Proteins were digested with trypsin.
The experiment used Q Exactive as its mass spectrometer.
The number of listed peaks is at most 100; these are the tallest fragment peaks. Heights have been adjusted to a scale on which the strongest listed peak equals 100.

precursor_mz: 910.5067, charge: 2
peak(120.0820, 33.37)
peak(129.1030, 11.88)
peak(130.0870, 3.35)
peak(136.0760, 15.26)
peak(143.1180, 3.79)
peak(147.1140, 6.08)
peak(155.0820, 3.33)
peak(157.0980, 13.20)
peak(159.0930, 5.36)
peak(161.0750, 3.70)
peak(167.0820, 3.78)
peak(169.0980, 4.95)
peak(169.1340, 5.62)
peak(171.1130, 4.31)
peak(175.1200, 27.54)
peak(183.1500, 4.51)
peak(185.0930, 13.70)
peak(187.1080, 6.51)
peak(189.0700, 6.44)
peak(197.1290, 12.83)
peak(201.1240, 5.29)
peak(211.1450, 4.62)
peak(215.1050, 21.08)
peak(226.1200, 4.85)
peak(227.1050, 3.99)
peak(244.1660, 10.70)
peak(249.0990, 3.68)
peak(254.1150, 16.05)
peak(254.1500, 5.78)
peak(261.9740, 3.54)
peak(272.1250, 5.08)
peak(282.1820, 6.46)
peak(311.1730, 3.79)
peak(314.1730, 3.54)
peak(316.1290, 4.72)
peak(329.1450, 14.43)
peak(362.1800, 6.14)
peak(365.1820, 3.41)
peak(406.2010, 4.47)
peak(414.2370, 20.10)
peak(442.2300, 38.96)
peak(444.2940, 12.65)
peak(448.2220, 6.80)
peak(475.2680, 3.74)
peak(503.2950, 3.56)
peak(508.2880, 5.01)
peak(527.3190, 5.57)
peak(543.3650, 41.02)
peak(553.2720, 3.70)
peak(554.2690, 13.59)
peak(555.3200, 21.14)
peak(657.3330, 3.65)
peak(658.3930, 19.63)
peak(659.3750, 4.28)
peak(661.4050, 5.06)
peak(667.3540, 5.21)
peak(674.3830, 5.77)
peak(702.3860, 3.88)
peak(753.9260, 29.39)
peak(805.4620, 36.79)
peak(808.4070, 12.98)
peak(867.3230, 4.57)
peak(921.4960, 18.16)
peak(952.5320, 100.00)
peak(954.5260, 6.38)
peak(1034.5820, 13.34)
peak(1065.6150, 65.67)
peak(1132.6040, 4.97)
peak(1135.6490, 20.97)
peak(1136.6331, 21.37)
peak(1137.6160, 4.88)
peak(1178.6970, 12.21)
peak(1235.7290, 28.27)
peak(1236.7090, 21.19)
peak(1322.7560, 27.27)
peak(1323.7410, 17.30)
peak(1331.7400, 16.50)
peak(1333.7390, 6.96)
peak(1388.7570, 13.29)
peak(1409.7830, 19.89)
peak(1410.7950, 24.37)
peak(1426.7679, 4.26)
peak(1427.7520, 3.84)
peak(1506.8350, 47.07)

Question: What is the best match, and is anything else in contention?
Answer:
1) VDVPSSGLIFFDVGVLR, probability 0.99

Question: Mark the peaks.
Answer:
y_8: 952.5320
y_9: 1065.6150
y_14: 1506.8350
y_5: 543.3650
int(PSSGL): 442.2300
y_7: 805.4620
imm(F): 120.0820
y_14 2+: 753.9260
y_11: 1235.7290
y_1: 175.1200
y_12: 1322.7560
y_13 isotope: 1410.7950
int(PSSGLI): 555.3200
b_2: 215.1050
y_13: 1409.7830
y_6: 658.3930
int(PSS-H2O): 254.1150
int(PSSG): 329.1450
int(PS): 185.0930
int(VG): 157.0980
int(VP): 197.1290
y_4: 444.2940
y_10: 1178.6970
int(VG-CO): 129.1030
a_2: 187.1080
int(VP-CO): 169.1340
int(PSS): 272.1250
int(GL): 171.1130
int(GL-CO): 143.1180
int(PS-H2O): 167.0820
b_3: 314.1730

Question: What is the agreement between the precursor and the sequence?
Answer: The m/z should be 910.5013 in theory, so the error is +6.0 ppm.

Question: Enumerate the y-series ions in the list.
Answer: y1, y4, y5, y6, y7, y8, y9, y10, y11, y12, y13 and y14.

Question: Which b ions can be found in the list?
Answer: b2 and b3.

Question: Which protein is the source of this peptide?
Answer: (thale cress) hypothetical protein (AT9943_LOCUS10383, A0A7G2EN58), residues 113 to 129 (not unique: other genes encoding it, 3).